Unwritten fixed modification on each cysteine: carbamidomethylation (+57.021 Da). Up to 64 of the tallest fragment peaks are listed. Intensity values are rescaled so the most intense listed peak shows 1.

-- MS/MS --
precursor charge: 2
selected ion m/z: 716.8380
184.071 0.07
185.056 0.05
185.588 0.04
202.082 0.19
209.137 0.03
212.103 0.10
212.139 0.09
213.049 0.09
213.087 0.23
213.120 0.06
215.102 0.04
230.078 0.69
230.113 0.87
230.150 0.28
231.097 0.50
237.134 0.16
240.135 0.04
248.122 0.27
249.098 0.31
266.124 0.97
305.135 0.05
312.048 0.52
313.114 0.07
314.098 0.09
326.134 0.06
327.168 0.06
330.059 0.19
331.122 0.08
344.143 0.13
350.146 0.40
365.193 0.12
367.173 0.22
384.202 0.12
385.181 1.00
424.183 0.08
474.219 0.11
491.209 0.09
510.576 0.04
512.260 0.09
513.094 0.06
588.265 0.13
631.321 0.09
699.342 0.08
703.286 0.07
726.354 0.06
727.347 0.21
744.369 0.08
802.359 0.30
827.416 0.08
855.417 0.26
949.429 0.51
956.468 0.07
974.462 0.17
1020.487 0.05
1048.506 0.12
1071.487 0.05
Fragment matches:
mz,ion
248.12,y2
385.18,y3
631.32,y5
974.46,y8
230.08,b2
331.12,b3
588.27,b5
703.29,b6
802.36,b7
949.43,b8
1048.51,b9
230.11,y2-H2O
231.10,y2-NH3
367.17,y3-H2O
827.42,y7-H2O
213.05,b2-NH3
313.11,b3-H2O
314.10,b3-NH3
202.08,a2
212.14,int. TK-H2O
215.10,int. DV
230.15,int. TK
237.13,int. VH
266.12,int. HQ
365.19,int. VHQ
384.20,int. FVH
474.22,int. DTKE
512.26,int. FVHQ
Sequence: NDTKEDVFVHQT
Probability correct: 99%
Runners-up: n/a
Modifications: none | Formula: C61H93N17O23 | Theoretical neutral mass: 1431.6630 Da | Precursor mass error: -1.1 ppm | Bonds covered: 9 of 11 | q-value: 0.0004 | Stretches of unproven order: N1-D2, Q11-T12

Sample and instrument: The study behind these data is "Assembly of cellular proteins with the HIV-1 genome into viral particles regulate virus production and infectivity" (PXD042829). Source organism: Homo sapiens. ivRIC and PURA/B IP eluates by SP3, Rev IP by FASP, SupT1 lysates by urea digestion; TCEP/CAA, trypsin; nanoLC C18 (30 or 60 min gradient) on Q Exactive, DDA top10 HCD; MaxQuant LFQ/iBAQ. Recorded for this sample: strain: SupT1; material: virion RNA interactome capture eluate (oligo(dT) capture of purified viral particles). Enzyme used for proteolysis: trypsin. Data were collected on Q Exactive. Fragment m/z values are singly charged equivalents where a charge could be assigned, and as recorded otherwise.